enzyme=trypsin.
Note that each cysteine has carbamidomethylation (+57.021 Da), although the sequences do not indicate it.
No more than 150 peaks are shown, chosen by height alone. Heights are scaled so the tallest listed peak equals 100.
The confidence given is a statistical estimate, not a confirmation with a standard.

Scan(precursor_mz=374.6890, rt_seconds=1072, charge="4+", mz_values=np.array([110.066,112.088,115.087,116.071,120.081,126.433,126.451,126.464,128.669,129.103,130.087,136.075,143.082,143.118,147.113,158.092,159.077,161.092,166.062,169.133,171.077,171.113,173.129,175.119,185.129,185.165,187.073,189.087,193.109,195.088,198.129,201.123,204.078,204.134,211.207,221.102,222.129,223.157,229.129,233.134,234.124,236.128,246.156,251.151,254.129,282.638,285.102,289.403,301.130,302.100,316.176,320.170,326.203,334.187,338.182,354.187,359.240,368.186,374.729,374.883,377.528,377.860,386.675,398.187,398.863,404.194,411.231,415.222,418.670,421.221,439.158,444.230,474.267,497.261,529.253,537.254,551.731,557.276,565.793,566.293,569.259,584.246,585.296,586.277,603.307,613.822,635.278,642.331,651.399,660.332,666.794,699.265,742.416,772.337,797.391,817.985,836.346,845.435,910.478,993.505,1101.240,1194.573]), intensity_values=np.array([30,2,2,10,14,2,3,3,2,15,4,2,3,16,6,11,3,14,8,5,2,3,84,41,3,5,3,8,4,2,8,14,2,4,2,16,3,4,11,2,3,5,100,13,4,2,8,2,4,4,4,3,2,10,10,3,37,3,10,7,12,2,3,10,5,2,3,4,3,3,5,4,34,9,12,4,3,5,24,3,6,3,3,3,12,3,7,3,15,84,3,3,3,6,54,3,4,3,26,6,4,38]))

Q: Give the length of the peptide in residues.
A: 13 residues in total.

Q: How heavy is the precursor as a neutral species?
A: The m/z less the proton mass (1.00728), all multiplied by 4, is 1494.727 Da.

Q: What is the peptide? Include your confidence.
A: TSLHM(ox)IHGEDIAR
Match probability: 0.99

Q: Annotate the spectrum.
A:
ion	m/z
imm R-NH3	112.088
y1-NH3	158.092
internal GE-CO	159.077
a2	161.092
b2-H2O	171.077
internal SL-CO	173.129
y1	175.119
internal IA	185.129
internal GE	187.073
b2	189.087
internal HG	195.088
internal SL	201.123
internal LH-CO	223.157
y2-NH3	229.129
y2	246.156
internal LH	251.151
internal HM(ox)	285.102
internal GED	302.100
internal SLH-H2O	320.170
internal SLH	338.182
y3	359.240
internal LHM(ox)	398.187
y10³⁺	398.863
b4-H2O	421.221
internal HGED	439.158
y4	474.267
y9-CH4SO²⁺	497.261
y9²⁺	529.253
b10²⁺	569.259
y5-H2O	585.296
y5	603.307
y6-H2O	642.331
y6	660.332
y7	797.391
y8	910.478
y10	1194.573